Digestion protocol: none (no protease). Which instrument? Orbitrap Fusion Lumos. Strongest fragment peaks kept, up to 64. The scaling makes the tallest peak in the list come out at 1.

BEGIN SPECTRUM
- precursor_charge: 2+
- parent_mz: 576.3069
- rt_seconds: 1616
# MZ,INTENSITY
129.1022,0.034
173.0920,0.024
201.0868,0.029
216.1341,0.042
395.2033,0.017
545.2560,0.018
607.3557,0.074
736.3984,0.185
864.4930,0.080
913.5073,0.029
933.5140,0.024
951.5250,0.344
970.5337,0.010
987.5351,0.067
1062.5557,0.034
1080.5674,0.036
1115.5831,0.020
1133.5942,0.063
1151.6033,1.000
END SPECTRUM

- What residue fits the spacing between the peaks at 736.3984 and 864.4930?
  Peak-to-peak difference 128.0946; matches lysine (K), residue mass 128.0950.

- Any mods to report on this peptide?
  No modification to report.

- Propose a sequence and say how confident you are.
  AESKEIVRGY (99%)

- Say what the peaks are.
  173.0920 [a(2)] | 201.0868 [b(2)] | 216.1341 [int SK] | 395.2033 [y(3)] | 545.2560 [b(5)] | 607.3557 [y(5)] | 736.3984 [y(6)] | 864.4930 [y(7)] | 913.5073 [b(8)] | 933.5140 [y(8)-H2O] | 951.5250 [y(8)] | 970.5337 [b(9)] | 1062.5557 [y(9)-H2O] | 1080.5674 [y(9)] | 1151.6033 [prec]

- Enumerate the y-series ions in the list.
  y3, y5, y6, y7, y8 and y9.

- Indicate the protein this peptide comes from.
  14 kDa phosphohistidine phosphatase (PHPT1, Q9NRX4), residues 38 to 47.